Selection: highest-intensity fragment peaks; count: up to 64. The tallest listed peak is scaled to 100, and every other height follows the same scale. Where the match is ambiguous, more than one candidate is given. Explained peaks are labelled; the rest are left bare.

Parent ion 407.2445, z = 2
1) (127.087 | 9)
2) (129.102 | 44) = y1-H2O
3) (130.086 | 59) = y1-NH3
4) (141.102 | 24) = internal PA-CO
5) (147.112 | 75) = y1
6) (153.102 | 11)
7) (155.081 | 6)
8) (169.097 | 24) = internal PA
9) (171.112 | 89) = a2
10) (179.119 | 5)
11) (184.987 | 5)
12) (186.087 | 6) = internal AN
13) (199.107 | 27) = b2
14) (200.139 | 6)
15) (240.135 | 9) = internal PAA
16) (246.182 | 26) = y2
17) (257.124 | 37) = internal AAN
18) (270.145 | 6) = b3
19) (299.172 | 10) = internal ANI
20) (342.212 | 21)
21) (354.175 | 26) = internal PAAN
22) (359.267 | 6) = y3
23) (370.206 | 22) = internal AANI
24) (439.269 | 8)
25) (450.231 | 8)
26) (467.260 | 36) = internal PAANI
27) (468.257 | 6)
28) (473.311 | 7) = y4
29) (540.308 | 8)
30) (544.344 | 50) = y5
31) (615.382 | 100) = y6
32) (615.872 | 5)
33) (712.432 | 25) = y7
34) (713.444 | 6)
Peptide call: TPAANIVK, high
Modified residues: none | Formula: C36H64N10O11 | Precursor error: -1.4 ppm | Share of listed intensity explained: 87% | Cleavages seen: 7 of 7 | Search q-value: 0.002 | Measured neutral mass: 812.474 Da

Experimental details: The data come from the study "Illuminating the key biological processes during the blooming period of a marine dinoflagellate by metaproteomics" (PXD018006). The origin of the sample is Prorocentrum donghaiense. Conditions of this sample: material: cells (field phytoplankton); setting: coastal sea, dinoflagellate bloom area; extract: tryptic peptides, high-pH reversed-phase fraction. Proteolysis: trypsin. MS2 spectra: HCD, acquired on Q Exactive HF.